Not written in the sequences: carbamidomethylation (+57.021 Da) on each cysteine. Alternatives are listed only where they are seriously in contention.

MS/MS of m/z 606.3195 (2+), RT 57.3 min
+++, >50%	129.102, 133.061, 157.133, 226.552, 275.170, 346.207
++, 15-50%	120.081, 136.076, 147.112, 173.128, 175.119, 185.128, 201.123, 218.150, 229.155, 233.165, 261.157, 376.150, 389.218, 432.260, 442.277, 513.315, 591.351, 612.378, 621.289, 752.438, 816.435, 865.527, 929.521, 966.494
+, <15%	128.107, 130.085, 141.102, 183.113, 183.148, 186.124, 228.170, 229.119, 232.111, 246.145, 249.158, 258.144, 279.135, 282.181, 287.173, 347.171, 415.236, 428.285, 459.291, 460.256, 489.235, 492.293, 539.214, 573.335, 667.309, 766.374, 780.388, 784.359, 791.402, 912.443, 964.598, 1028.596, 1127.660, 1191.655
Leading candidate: VTVKYPYDLN
Confidence in the match: 0.99
Molecular formula: C57H86N12O17
Calculated mass: 1210.6234 Da
Share of listed intensity explained: 31%
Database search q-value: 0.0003
From protein: Peptide ABC transporter substrate-binding protein (CBS1_06675, A0ABX5QSF3)
Protein positions: 371-380
Species: Fervidobacterium changbaicum
Observed mass: 1210.624 Da
Peptide ends: one end was not made by the enzyme
Assigned peaks:
ion	m/z
y1 +N	133.061
y2 +L	246.145
y5 +PYD	621.289
y6 +Y	784.359
y7 +K	912.443
b2 +VT	201.123
b4 +VK	428.285
b5 +Y	591.351
b8 +PYD	966.494
y2-17	229.119
b2-18	183.113
b3-18	282.181
b5-18	573.335
b5-18^2+	287.173
a2	173.128
int(PYD)	376.150
int(KYP)	389.218
int(PYDL)	489.235
int(YPYD)	539.214
Imm-Y	136.076

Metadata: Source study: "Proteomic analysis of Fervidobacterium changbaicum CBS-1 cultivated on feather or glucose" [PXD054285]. Origin (species): Fervidobacterium changbaicum. Comparative shotgun proteomics of the thermophilic bacterium Fervidobacterium changbaicum CBS-1 grown anaerobically on chicken feather or glucose as sole carbon source. Cellular proteome and exoproteome were analysed to find enzymes involved in feather keratin degradation. The proteins had been digested by trypsin. Spectra were acquired on Orbitrap Exploris 480.